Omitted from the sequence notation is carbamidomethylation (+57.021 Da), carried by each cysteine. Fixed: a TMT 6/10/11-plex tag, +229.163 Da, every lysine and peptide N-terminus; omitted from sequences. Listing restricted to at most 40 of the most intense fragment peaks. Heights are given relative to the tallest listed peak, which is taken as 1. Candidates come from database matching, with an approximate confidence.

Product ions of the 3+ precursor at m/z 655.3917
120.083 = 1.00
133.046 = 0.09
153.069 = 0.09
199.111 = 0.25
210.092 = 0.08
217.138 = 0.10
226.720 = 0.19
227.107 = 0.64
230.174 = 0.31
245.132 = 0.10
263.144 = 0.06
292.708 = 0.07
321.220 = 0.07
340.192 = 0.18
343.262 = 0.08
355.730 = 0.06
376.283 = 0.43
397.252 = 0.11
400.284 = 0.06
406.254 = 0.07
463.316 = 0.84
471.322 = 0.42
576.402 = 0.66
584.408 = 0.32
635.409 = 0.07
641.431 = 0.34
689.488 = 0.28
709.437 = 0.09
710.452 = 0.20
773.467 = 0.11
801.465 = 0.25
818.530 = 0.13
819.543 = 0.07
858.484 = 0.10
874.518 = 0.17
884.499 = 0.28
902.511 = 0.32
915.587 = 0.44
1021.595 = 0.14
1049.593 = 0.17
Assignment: LGALGCTFPEILSK (very high)
Modifications: only the fixed ones | Calculated monoisotopic mass: 1963.1218 Da | Intensity explained: 87% | Cleavages seen: 13 of 13 | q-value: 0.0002
Annotated peaks: imm(F) (120.083) | imm(C(cam)) (133.046) | internal PE-CO (199.111) | internal FP-CO (217.138) | internal PE (227.107) | whole tag (230.174) | internal FP (245.132) | internal PEI (340.192) | b1 (343.262) | y1 (376.283) | b2 (400.284) | y2 (463.316) | b3 (471.322) | y3 (576.402) | b4 (584.408) | b5 (641.431) | y4 (689.488) | a6 (773.467) | b6 (801.465) | y5 (818.530) | y5 isotope (819.543) | a7 (874.518) | b7-H2O (884.499) | b7 (902.511) | y6 (915.587) | a8 (1021.595) | b8 (1049.593)

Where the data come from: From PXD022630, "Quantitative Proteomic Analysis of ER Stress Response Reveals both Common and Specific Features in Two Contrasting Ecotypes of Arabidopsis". Sample organism: Arabidopsis thaliana. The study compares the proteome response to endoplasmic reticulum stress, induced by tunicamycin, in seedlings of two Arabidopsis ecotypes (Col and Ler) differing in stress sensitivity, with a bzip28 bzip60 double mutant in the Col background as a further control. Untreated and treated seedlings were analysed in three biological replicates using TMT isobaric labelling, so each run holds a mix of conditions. Recorded for this sample: material: whole seedlings. Protein cleavage by trypsin. Instrument and fragmentation method: Q Exactive, HCD.